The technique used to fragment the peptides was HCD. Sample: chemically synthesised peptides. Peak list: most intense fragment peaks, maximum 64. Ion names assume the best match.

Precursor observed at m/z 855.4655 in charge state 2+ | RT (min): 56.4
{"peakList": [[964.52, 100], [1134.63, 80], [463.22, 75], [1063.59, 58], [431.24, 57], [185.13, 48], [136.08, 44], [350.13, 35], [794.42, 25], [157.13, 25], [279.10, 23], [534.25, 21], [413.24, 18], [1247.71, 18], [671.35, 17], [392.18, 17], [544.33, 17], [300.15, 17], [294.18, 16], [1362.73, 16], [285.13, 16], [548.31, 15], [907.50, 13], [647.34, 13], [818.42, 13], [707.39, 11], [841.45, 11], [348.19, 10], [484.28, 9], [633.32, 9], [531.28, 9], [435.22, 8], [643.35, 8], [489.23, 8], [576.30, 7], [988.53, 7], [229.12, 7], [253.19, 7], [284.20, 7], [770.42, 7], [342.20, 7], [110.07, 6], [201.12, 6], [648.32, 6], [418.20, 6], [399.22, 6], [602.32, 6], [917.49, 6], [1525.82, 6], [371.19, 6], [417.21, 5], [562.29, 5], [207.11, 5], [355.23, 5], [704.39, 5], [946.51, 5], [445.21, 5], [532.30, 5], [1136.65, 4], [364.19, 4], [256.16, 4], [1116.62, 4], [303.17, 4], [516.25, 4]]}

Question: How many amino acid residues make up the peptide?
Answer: Length: 15 residues.

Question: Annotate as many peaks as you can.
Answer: 964.52 (y(8)), 1134.63 (y(10)), 463.22 (b(4)), 1063.59 (y(9)), 431.24 (y(3)), 185.13 (b(2)), 136.08 (imm Y), 350.13 (internal AYD), 794.42 (y(6)), 157.13 (a(2)), 279.10 (internal YD), 1247.71 (y(11)), 392.18 (internal YDI), 544.33 (y(4)), 300.15 (internal DIA), 294.18 (y(2)), 1362.73 (y(12)), 285.13 (internal HF), 548.31 (a(5)), 907.50 (y(7)), 647.34 (b(6)), 707.39 (y(5)), 348.19 (b(3)), 435.22 (a(4)), 576.30 (b(5)), 229.12 (internal DI), 284.20 (internal IAV), 110.07 (imm H), 201.12 (internal LS), 399.22 (internal DIAV), 946.51 (y(8)-H2O), 445.21 (b(4)-H2O), 532.30 (y(9)^2+), 364.19 (internal LSY), 1116.62 (y(10)-H2O)

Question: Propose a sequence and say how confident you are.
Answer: LAYDIAVGLSYLHFK
Confidence: 0.99
Other contenders: none

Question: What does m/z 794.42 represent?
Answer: Ion y(6) is the peak at m/z 794.42: the last 6 residues (SYLHFK), charge 1+.

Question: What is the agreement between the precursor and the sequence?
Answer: Error in ppm: -1.4 (calculated m/z 855.4667).

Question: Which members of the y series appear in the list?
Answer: y2, y3, y4, y5, y6, y7, y8, y9, y10, y11 and y12.

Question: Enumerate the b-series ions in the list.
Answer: b2, b3, b4, b5 and b6.